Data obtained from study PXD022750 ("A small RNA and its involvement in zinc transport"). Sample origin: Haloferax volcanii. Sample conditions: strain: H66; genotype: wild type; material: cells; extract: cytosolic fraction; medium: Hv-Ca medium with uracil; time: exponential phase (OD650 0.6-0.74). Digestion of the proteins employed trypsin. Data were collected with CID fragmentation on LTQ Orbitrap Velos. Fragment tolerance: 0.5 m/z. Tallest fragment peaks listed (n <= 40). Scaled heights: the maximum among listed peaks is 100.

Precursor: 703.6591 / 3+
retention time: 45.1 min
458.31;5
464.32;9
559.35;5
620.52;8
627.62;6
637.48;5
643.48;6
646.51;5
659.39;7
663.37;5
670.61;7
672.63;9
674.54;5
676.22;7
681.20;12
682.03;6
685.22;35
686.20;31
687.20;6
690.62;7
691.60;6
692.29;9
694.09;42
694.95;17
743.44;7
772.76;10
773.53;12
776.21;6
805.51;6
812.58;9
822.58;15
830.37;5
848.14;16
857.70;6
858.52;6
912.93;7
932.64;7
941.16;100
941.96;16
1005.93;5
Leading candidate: VEGEAM(ox)DLNHGAYFTSPVR (confidence 0.90)
Modifications: oxidation on M6; Chemical formula: C91H137N25O31S; Theoretical neutral mass: 2107.9633 Da; Precursor error: -3.7 ppm; Intensity explained: 32%; Bonds covered: 6 of 18; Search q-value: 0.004; Measured neutral mass: 2107.955 Da
Assignments: 458.31 y4 | 559.35 y5 | 681.20 y12^2+ | 812.58 y14^2+ | 848.14 y15^2+ | 941.16 y17^2+ | 672.63 y12-H2O^2+